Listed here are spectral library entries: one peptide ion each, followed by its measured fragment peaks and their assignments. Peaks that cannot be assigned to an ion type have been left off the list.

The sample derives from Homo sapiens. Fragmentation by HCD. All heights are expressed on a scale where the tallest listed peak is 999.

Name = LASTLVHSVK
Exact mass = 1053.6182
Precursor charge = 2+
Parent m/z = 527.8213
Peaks
110.07;361 Imm-H
129.10;519 y1-18
130.09;229 y1-17
147.11;418 y1
157.14;872 a2
185.13;530 b2
229.16;999 y2-17
244.17;328 a3
254.15;111 b3-18
426.76;191 y8-18^2+
435.76;154 y8^2+
470.28;370 y4
569.34;438 y5
682.43;312 y6
783.48;204 y7
870.52;784 y8
941.56;223 y9
$$$$
Conf.: 0.99

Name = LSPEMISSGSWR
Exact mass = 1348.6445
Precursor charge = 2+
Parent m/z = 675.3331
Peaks
173.13;185 a2
175.12;118 y1
185.09;33 internal-SP
199.11;396 internal-PE-28
201.12;151 b2
227.10;818 internal-PE
314.14;89 internal-SPE
358.14;369 internal-PEM
471.23;113 internal-PEMI
505.26;111 y4
558.26;80 b5
566.27;77 y10-18^2+
575.27;854 y10^2+
592.29;225 y5
679.32;999 y6
792.41;559 y7
923.44;841 y8
1052.49;338 y9
1149.54;317 y10
$$$$
Conf.: 0.99

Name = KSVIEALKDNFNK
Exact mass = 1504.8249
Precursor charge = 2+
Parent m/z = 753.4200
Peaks
120.08;166 Imm-F
129.10;999 y1-18
147.11;254 y1
216.13;96 b2
244.13;94 y2-17
261.16;419 y2
297.19;101 b3-18
315.20;237 b3
400.29;196 a4
428.29;207 b4
522.27;442 y4
557.33;94 b5
628.37;264 b6
637.29;348 y5
645.86;274 y11^2+
680.36;207 b12^2+
680.86;212 y12-17^2+
689.37;544 y12^2+
689.87;547 y12^2+ isotope
741.45;404 b7
744.41;433 precursor-18^2+
744.91;943 precursor-17^2+
765.38;477 y6
869.54;93 b8
878.48;409 y7
932.48;171 y8-17
949.51;738 y8
984.58;157 b9
1078.55;844 y9
1174.60;204 y10-17
1191.64;666 y10
1245.68;168 b11
1360.72;167 y12-17
1377.74;331 y12
$$$$
Conf.: 0.99